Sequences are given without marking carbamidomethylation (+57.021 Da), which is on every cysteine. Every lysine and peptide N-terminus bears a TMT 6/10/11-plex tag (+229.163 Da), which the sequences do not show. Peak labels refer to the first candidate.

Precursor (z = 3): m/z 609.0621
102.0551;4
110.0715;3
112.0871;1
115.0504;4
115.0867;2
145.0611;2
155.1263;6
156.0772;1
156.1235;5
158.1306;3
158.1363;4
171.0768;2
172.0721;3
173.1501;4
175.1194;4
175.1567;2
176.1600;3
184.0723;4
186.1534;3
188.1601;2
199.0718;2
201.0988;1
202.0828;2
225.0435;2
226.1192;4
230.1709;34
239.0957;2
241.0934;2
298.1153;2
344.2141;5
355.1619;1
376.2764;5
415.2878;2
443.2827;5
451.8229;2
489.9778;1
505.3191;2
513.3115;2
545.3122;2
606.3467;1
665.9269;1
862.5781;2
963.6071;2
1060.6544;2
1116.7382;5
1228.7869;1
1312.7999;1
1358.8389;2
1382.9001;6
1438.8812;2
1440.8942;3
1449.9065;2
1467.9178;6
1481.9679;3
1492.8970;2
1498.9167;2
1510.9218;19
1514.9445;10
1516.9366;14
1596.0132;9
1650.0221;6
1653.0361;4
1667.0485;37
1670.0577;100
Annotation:
- 376.2764: y1 +K
- 505.3191: y2 +E
- 862.5781: y3 +K
- 1382.9001: y5 +YK
- 1481.9679: y6 +V
- 344.2141: b1 +N
- 443.2827: b2 +V
- 606.3467: b3 +Y
- 963.6071: b4 +K
- 1449.9065: b6 +KE
- 415.2878: a2
- 102.0551: E immonium
- 230.1709: tag ion
Likeliest peptide: NVYKKEK
Assignment confidence: 90%
Other possibilities: -
Mods: only the fixed ones; Elemental formula: C73[13C]16H149N15[15N]4O20; Theoretical neutral mass: 1824.1644 Da; Matched intensity: 19%; Backbone bonds with an ion: 6 of 6; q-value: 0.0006; Organism: Homo sapiens

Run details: The sample is from Homo sapiens. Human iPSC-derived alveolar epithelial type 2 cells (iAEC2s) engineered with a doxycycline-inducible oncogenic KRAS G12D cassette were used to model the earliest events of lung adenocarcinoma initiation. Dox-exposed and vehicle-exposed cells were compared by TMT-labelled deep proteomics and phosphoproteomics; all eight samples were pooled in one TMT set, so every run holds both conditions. Proteins were digested with trypsin. Spectra were acquired on Q Exactive HF-X. Fragments with a clear isotope pattern were recalculated as singly charged ions.